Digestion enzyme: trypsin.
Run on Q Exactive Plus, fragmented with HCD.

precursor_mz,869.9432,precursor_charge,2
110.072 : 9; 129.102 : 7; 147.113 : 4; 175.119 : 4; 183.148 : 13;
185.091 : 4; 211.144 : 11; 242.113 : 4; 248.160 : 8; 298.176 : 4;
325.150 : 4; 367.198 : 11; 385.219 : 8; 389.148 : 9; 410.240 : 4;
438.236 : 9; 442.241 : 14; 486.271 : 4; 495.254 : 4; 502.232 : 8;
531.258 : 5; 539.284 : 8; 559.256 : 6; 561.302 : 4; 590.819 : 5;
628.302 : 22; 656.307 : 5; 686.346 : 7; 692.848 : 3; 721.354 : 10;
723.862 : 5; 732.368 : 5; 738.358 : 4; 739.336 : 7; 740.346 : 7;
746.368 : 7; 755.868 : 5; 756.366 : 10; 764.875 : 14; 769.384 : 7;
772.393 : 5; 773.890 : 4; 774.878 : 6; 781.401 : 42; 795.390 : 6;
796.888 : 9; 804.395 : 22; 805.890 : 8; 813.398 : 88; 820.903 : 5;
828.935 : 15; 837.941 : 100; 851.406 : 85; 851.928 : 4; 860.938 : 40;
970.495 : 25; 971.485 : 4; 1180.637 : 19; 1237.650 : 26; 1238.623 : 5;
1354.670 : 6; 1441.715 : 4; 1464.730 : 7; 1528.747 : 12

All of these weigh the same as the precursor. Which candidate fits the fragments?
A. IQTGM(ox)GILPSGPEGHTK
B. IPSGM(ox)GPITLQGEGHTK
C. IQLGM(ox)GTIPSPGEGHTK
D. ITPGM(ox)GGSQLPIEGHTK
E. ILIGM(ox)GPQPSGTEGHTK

B. The counts of b and y ions that match are 8 for A, 25 for B, 9 for C, 8 for D and 8 for E.

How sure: 99%
Fragment matches: Imm-H at 110.072; y1-H2O at 129.102; y1 at 147.113; a2 at 183.148; int. PS at 185.091; b2 at 211.144; int. PSG at 242.113; y2 at 248.160; b3 at 298.176; y3 at 385.219; int. PSGM(ox) at 389.148; b5-CH4SO at 438.236; y4 at 442.241; b6-CH4SO at 495.254; b5 at 502.232; a6 at 531.258; b6 at 559.256; y11 2+ at 590.819; y6 at 628.302; b7 at 656.307; y13 2+ at 692.848; y14 2+ at 721.354; y7-H2O at 738.358; y7-NH3 at 739.336; b15 2+ at 746.368; y15-H2O 2+ at 755.868; y7 at 756.366; y15 2+ at 764.875; b8 at 769.384; y16-CH4SO 2+ at 781.401; b16 2+ at 796.888; y16-H2O 2+ at 804.395; y16 2+ at 813.398; p-CH4SO 2+ at 837.941; p-H2O 2+ at 860.938; y9 at 970.495; y11 at 1180.637; y12 at 1237.650; b14 at 1354.670; y14 at 1441.715; y15 at 1528.747